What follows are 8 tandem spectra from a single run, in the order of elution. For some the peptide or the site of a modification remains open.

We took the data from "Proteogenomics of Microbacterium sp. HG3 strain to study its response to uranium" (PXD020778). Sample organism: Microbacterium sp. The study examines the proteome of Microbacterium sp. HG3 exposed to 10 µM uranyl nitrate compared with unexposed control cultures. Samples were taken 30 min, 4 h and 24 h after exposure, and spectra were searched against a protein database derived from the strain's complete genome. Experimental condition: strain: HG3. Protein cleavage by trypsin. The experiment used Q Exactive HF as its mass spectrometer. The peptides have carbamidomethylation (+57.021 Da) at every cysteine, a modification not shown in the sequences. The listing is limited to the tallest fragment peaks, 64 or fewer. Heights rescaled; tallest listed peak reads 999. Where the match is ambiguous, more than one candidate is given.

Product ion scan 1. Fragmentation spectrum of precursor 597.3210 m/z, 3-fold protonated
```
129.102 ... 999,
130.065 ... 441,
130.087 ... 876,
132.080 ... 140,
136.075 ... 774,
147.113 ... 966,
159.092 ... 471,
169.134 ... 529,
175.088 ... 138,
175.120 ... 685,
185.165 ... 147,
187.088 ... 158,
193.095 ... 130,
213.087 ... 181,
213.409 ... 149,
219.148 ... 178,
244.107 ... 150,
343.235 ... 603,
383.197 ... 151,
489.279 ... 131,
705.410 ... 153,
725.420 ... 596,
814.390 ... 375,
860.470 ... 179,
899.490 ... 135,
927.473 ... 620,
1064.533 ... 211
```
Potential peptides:
  RFSFFELHPDVAPVK isolated at M+1: 90%
Backbone bonds with an ion: 5 of 14
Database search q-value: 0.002
Annotation:
- y1-H2O, 129.102
- y1-NH3, 130.087
- y1, 147.113
- int(PD), 213.087
- y3, 343.235
- y7, 725.420
- b6, 814.390
- b7, 927.473
- b8, 1064.533

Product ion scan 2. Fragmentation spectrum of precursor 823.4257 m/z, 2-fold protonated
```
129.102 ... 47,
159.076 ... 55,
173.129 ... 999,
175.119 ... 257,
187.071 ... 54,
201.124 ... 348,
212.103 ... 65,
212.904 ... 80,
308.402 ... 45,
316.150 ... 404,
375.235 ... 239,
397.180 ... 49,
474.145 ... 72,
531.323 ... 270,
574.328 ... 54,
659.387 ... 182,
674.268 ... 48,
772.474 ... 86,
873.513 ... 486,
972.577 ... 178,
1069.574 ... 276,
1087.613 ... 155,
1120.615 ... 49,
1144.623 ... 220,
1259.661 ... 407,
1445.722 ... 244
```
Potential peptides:
  SIDAN[Deamidated]GDVTLQGVSLR: 99%
Precursor mass error: +3.0 ppm
Backbone bonds with an ion: 12 of 15
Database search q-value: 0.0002
Annotation:
- int(DA-CO), 159.076
- a2, 173.129
- y1, 175.119
- int(DA), 187.071
- b2, 201.124
- b3, 316.150
- y3, 375.235
- y5, 531.323
- y6, 659.387
- b7, 674.268
- y7, 772.474
- y8, 873.513
- y9, 972.577
- y10, 1087.613
- y11, 1144.623
- y12, 1259.661
- y14, 1445.722

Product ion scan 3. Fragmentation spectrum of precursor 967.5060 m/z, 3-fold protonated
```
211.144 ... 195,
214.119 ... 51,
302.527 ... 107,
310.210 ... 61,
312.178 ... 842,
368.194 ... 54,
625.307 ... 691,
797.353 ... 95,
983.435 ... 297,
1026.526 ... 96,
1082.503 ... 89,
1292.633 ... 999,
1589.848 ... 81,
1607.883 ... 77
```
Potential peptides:
  KLQDLTVEEHTLTVPLVWGDPTDHR isolated at M+1: 90%
Backbone bonds with an ion: 6 of 24
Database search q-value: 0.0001
Annotation:
- int(PL), 211.144
- int(VPL), 310.210
- y2, 312.178
- y5, 625.307
- y7, 797.353
- y8, 983.435
- y9, 1082.503
- y11, 1292.633
- b14-H2O, 1589.848
- b14, 1607.883

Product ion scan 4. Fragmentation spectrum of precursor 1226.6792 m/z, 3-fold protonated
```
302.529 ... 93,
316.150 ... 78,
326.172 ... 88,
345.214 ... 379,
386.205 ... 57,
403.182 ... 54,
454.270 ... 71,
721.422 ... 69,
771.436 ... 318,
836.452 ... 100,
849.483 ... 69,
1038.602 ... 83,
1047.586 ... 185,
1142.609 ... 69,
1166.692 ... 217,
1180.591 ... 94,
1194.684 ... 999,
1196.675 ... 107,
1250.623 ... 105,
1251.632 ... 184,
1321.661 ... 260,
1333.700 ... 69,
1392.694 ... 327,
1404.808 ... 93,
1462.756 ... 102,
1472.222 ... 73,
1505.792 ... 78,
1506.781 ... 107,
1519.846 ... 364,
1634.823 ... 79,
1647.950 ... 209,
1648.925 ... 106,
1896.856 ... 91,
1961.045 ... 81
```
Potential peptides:
  TVDVTVRPAVGVPLDKGPIQQLAAAEVDSYQLTPK isolated at M+2: 85%
Backbone bonds with an ion: 13 of 34
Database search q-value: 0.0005
Annotation:
- b3, 316.150
- int(PLD), 326.172
- y3, 345.214
- b7, 771.436
- y7, 836.452
- b10, 1038.602
- a12, 1166.692
- b12, 1194.684
- y11, 1250.623
- y11 M+1, 1251.632
- y12, 1321.661
- y13, 1392.694
- b14, 1404.808
- y14, 1505.792
- b15, 1519.846
- b16, 1647.950

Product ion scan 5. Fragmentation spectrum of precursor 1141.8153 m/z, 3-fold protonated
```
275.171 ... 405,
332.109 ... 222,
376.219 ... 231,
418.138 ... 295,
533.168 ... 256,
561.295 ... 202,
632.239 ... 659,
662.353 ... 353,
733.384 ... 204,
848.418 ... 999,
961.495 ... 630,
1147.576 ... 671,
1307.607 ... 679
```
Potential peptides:
  CEQDVDTTSDTYSEDLQQCWLDATNATGAK isolated at M+1: 85%
Backbone bonds with an ion: 12 of 29
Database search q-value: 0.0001
Annotation:
- y3, 275.171
- int(SED), 332.109
- y4, 376.219
- b3, 418.138
- b4, 533.168
- y6, 561.295
- b5, 632.239
- y7, 662.353
- y8, 733.384
- y9, 848.418
- y10, 961.495
- y11, 1147.576
- y12, 1307.607

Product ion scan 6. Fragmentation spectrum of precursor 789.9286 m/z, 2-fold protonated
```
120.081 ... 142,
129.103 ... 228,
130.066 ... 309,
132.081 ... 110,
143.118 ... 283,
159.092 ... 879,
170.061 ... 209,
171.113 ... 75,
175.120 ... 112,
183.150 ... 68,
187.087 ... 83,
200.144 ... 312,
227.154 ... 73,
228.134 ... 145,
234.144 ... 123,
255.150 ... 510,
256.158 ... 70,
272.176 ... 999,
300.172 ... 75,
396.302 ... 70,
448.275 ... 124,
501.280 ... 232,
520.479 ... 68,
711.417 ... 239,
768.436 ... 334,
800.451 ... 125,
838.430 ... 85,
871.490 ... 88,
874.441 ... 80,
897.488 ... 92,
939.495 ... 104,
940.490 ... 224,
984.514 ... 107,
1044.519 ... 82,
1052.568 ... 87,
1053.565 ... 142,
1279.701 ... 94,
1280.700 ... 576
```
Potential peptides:
  WLGGLLTNFQ[Deamidated]TISK: 45%
  WLGGLLTN[Deamidated]FQTISK: 45%
Annotation (first sequence):
- imm F, 120.081
- y1-H2O, 129.103
- imm W, 159.092
- int(LGG), 228.134
- y2, 234.144
- a2, 272.176
- b2, 300.172
- y4, 448.275
- y7, 838.430
- y8, 939.495
- b9-H2O, 984.514
- y9, 1052.568
- y12, 1279.701

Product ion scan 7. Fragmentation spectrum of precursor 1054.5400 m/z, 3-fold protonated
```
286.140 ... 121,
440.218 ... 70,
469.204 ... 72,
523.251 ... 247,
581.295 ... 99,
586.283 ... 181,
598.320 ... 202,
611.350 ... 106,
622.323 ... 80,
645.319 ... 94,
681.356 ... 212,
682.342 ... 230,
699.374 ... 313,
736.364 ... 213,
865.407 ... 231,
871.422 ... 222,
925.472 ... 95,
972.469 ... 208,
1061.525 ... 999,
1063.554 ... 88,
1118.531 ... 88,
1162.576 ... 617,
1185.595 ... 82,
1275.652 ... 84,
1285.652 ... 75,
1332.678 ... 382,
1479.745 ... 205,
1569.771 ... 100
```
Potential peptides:
  EGLANLTPEPYVGLDLFGITPVENVGW[Trp->Kynurenin]EK: 85%
Precursor mass error: +0.4 ppm
Backbone bonds with an ion: 14 of 28
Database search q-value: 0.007
Annotation:
- int(GLD), 286.140
- int(PVEN), 440.218
- y4, 523.251
- b6-NH3, 581.295
- int(PEPYV), 586.283
- b6, 598.320
- y5, 622.323
- b7-H2O, 681.356
- b7-NH3, 682.342
- b7, 699.374
- y6, 736.364
- y7, 865.407
- b9, 925.472
- y9, 1061.525
- y10, 1162.576
- b11, 1185.595
- y11, 1275.652
- y12, 1332.678
- y13, 1479.745
- b15, 1569.771

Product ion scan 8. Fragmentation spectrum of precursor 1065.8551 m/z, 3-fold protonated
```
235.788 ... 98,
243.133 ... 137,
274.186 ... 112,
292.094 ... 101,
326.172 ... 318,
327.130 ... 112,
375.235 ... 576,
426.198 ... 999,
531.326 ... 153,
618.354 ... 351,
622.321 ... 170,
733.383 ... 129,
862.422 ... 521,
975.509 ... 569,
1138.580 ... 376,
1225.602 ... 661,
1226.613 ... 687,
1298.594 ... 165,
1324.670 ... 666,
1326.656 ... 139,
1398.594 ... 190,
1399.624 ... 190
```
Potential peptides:
  NPDLPVTENDSTELETIVSYIEDSGVTVR isolated at M+3: 75%
  NPDLPVTEN[Deamidated]DSTELETIVSYIEDSGVTVR isolated at M+2: 10%
Annotation (first sequence):
- int(EL), 243.133
- y2, 274.186
- int(PDL), 326.172
- b3, 327.130
- y3, 375.235
- y5, 531.326
- y6, 618.354
- y7, 733.383
- y8, 862.422
- y9, 975.509
- y10, 1138.580
- y11, 1225.602
- y11 M+1, 1226.613
- y12, 1324.670